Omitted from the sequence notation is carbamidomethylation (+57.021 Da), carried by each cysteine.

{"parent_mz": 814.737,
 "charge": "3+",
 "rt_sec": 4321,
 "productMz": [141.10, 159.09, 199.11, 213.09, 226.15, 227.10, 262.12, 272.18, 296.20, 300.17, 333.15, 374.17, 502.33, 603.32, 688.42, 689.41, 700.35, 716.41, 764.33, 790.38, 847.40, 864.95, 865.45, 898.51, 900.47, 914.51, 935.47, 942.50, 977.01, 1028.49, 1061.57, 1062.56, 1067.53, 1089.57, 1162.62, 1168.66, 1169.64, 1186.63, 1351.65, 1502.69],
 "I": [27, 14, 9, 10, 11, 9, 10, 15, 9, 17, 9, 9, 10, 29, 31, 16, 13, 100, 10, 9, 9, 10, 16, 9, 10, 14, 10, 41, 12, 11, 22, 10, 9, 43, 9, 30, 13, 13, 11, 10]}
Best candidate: RFEVALPEFPKEGIDASTYMAA
How sure: probable
Other candidates: nothing close
Theoretical neutral mass: 2441.1937 Da
Cleavages seen: 7 of 21
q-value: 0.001
Explained peaks: 603.32 = b5, 716.41 = b6, 942.50 = b8, 1089.57 = b9, 1186.63 = b10, 864.95 = b15^2, 900.47 = b16^2, 935.47 = b17-NH3^2, 1067.53 = b19-NH3^2, 688.42 = a6, 914.51 = a8, 1061.57 = a9, 374.17 = int(PEF), 865.45 = b15^2 M+1

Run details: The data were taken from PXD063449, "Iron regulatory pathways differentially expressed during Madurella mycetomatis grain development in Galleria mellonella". Species sampled: Madurella mycetomatis. Madurella mycetomatis grain formation was studied in a Galleria mellonella larval infection model by transcriptomics. Recorded for this sample: strain: MM55; material: mycelia; treatment: iron limitation; time: 7 days; medium: iron-deplete yeast nitrogen base with glucose and glutamine, pH 6.5; extract: SDS lysate, FASP tryptic digest. Peptides were produced with trypsin as the protease. Instrument and fragmentation method: Q Exactive, HCD.